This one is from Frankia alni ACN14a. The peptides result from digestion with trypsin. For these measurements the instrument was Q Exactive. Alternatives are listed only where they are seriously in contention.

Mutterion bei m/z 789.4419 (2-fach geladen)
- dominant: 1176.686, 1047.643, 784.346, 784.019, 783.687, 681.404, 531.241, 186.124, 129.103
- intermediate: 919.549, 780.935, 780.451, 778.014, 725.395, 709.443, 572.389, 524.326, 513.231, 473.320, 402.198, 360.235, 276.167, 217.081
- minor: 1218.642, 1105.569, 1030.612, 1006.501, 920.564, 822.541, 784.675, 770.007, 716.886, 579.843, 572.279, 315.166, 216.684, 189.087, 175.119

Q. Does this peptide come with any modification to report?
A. No.

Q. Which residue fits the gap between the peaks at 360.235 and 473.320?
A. The gap comes to 113.085. The residue that fits is leucine or isoleucine (L/I), residue mass 113.084.

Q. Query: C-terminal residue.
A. Lysine, written K.

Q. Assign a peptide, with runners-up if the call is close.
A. SEGKEPQLHVIGRK [secure, 99%]

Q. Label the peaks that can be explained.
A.
y1-H2O	129.103
internal GK	186.124
a2	189.087
b2	217.081
internal EGK	315.166
y3	360.235
b4	402.198
y4	473.320
b5-H2O	513.231
y9++	524.326
b5	531.241
y5	572.389
y10-H2O++	579.843
y12++	681.404
y6	709.443
parent-NH3++	780.935
b9	1006.501
y9-NH3	1030.612
y9	1047.643
b10	1105.569
y10	1176.686
b11	1218.642